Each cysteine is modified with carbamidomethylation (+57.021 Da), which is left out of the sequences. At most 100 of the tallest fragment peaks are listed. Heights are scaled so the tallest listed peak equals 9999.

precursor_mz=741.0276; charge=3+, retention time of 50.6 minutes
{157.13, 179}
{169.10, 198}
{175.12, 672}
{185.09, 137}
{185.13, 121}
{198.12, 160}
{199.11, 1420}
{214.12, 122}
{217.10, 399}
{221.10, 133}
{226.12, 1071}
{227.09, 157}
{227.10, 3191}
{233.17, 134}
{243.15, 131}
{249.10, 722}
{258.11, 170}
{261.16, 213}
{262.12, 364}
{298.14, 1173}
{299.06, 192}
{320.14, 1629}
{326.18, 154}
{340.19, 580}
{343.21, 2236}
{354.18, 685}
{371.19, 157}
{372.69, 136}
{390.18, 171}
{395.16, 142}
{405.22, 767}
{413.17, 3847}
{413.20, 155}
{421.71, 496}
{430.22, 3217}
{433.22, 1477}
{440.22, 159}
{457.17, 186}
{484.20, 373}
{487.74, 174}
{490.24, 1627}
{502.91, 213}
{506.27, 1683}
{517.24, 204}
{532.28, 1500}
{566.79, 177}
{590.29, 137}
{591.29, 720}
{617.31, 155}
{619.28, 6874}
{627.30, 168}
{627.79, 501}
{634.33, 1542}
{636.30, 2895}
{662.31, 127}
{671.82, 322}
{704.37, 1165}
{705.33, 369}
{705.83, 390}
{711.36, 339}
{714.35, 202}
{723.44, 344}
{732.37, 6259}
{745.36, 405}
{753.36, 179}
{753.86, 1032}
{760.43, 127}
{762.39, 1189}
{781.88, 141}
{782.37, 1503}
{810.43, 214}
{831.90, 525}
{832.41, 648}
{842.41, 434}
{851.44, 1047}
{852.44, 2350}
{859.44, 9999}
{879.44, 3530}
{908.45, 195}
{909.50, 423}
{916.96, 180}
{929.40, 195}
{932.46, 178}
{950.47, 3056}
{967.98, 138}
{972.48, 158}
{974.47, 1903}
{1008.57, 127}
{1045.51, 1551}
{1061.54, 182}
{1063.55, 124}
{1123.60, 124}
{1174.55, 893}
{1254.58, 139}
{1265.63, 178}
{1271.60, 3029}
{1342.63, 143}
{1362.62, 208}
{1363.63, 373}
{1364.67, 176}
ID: (pyro)-QHALGEIFAPEADPQQYPAR (99%)
Formula: C100H145N27O31 | Theoretical neutral mass: 2220.0600 Da | Intensity explained: 82% | Bond coverage: 17 of 19 | Protein: 6-phosphogluconolactonase (pgl, P74618) | Species: Synechocystis sp. | Neutral mass: 2220.061 Da | Order not fixed by the main ion series: Q1-H2, P18-A19
Peak labels:
* 157.13 = int AL-CO
* 169.10 = int AP
* 175.12 = y1
* 185.13 = int AL
* 198.12 = int PQ-CO
* 199.11 = int PE-CO
* 221.10 = a2
* 226.12 = int PQ
* 227.10 = int PE
* 249.10 = b2
* 298.14 = int APE
* 320.14 = b3
* 326.18 = y3-NH3
* 343.21 = y3
* 354.18 = int PQQ
* 371.19 = int ALGE
* 405.22 = a4
* 413.17 = int PEAD
* 421.71 = y7-NH3++
* 430.22 = y7++
* 433.22 = b4
* 440.22 = b8++
* 487.74 = y8++
* 490.24 = b5
* 506.27 = y4
* 517.24 = int PQQY
* 591.29 = a6
* 617.31 = y5-NH3
* 619.28 = b6
* 627.30 = y11-H2O++
* 627.79 = y11-NH3++
* 634.33 = y5
* 636.30 = y11++
* 671.82 = y12++
* 704.37 = a7
* 714.35 = b7-H2O
* 732.37 = b7
* 745.36 = y13++
* 762.39 = y6
* 842.41 = y7-NH3
* 851.44 = a8
* 859.44 = y7
* 879.44 = b8
* 932.46 = b9-H2O
* 950.47 = b9
* 974.47 = y8
* 1045.51 = y9
* 1174.55 = y10
* 1254.58 = y11-NH3
* 1271.60 = y11
* 1342.63 = y12
* 1362.62 = b13

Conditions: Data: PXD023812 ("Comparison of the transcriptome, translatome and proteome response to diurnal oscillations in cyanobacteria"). The biological material was derived from Synechocystis sp. PCC 6803 substr. GT-I. Bead-beating lysis in 8 M urea/TEAB, DTT/CAA reduction-alkylation, Lys-C then trypsin digestion, C18 Sep-Pak cleanup; nanoLC on 50 cm C18 column, 90 min gradient, Q Exactive HF data-dependent Top 8 acquisition. Sample conditions: strain: PCC 6803 substrain GT-I; material: cells; medium: BG-11; setting: turbidostat photobioreactor, artificial day-night light regime, 7% CO2. Proteins were subjected to digestion with trypsin. Instrument: Q Exactive HF (fragmentation by HCD).